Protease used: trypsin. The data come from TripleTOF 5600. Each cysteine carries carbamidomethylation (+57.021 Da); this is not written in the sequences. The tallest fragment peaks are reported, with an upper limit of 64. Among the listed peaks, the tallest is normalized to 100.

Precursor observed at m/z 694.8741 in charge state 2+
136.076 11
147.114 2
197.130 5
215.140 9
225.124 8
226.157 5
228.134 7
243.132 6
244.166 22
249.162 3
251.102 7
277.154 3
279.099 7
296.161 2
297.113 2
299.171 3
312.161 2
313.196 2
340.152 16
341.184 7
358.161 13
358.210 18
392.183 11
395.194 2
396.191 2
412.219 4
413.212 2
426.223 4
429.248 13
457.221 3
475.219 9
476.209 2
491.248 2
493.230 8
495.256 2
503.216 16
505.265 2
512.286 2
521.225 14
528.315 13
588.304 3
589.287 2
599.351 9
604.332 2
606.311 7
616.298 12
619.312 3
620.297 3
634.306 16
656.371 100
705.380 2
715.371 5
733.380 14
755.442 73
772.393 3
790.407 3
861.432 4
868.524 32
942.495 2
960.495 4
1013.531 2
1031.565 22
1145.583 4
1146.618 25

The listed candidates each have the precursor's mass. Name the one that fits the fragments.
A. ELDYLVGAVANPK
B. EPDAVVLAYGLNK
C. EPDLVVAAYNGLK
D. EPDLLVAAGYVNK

A
Compare the matched b and y ions: 19 for A, 1 for B, 1 for C and 1 for D.

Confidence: 99%
Annotated peaks: {"136.076": "imm Y", "147.114": "y1", "215.140": "a2", "225.124": "b2-18", "226.157": "y2-18", "228.134": "int(VGA)", "243.132": "b2", "244.166": "y2", "249.162": "int(YL-28)", "251.102": "int(DY-28)", "277.154": "int(YL)", "279.099": "int(DY)", "299.171": "int(GAVA)", "340.152": "b3-18", "341.184": "y3-17", "358.161": "b3", "358.210": "y3", "392.183": "int(LDY)", "412.219": "y4-17", "429.248": "y4", "491.248": "int(DYLV)", "493.230": "a4", "503.216": "b4-18", "505.265": "int(LDYL)", "521.225": "b4", "528.315": "y5", "599.351": "y6", "606.311": "a5", "616.298": "b5-18", "634.306": "b5", "656.371": "y7", "705.380": "a6", "715.371": "b6-18", "733.380": "b6", "755.442": "y8", "772.393": "b7-18", "790.407": "b7", "861.432": "b8", "868.524": "y9", "942.495": "b9-18", "960.495": "b9", "1013.531": "b10-18", "1145.583": "b11", "1146.618": "y11"}